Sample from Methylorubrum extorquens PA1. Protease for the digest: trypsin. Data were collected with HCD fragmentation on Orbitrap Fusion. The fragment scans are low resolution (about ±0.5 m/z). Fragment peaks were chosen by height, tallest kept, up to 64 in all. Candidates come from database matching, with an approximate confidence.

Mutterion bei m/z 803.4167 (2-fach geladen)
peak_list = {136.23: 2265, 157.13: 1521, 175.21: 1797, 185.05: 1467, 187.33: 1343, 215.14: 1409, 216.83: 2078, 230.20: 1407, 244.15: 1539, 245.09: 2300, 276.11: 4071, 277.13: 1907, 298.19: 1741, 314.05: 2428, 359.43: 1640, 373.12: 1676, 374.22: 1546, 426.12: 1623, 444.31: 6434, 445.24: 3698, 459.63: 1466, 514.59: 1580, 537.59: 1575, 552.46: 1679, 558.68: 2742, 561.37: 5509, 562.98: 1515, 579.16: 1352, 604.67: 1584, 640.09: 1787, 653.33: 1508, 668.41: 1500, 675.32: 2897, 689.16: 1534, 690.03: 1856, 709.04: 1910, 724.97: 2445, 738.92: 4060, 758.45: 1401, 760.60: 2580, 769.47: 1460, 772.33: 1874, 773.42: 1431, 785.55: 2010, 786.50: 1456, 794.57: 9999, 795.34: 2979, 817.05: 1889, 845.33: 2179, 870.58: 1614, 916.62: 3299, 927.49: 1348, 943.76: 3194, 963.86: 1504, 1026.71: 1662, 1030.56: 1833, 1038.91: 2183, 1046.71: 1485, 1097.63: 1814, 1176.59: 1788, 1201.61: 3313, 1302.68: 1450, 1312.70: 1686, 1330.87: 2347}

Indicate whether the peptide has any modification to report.
No, there is none to report.

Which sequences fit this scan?
EGLLFEQLDRETR
Confidence in the match: 0.98

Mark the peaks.
precursor-H2O^2 794.57
y4 561.37
y2 276.11
y12^2 738.92
b10 1201.61
y6-NH3 772.33
y1 175.21
y9-NH3 1176.59
b11-H2O 1312.70
b6 689.16
y1-H2O 157.13
y8 1046.71

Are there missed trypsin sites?
1: after R10.

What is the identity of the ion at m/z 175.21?
Peak at m/z 175.21, assigned y1: the last residue (R), charge 1+.

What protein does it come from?
exopolyphosphatase (ppx, A0AAX3WMN5), residues 313 to 325; number of other genes with the same peptide: 2.

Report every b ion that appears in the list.
b6 and b10.